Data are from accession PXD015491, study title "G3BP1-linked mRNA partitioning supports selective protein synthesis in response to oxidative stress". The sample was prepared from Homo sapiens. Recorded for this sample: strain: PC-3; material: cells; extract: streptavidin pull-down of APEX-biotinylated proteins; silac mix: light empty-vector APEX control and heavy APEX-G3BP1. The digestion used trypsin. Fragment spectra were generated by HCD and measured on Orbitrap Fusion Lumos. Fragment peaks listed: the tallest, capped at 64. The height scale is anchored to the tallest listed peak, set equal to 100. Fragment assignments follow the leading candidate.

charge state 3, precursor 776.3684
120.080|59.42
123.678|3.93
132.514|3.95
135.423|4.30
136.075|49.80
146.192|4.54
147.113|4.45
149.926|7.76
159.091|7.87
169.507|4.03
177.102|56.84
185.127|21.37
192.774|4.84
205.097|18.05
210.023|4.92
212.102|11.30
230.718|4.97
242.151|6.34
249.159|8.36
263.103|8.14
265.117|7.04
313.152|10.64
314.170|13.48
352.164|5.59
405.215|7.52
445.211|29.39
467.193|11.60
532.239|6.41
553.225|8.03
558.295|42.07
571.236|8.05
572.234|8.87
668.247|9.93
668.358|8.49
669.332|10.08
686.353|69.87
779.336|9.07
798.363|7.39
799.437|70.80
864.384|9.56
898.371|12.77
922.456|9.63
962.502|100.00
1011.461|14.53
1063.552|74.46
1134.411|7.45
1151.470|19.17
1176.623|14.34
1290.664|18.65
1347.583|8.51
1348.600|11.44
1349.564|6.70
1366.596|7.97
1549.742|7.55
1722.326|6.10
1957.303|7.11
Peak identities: y1 185.127, y2 314.170, y3 445.211, y4 558.295, y5 686.353, y6 799.437, y7 962.502, y8 1063.552, y9 1176.623, b2 205.097, b3 352.164, b4 467.193, b7 779.336, b10 1151.470, y5-NH3 669.332, b12-H2O 1347.583, a2 177.102, internal PN 212.102, internal LQ 242.151, internal FD 263.103, internal TY 265.117, internal PNT 313.152, internal YLQ 405.215, internal PNTEE 571.236, immonium F 120.080, immonium Y 136.075
Sequence: GFFDPNTEENLTYLQLMER(+10)
Estimated confidence: confident
Calculated monoisotopic mass: 2326.0815 Da
Mass error: +0.8 ppm
Intensity explained: 76%
Organism: Homo sapiens
Residues the ladder does not order: G1-F2, P5-T7, E8-N10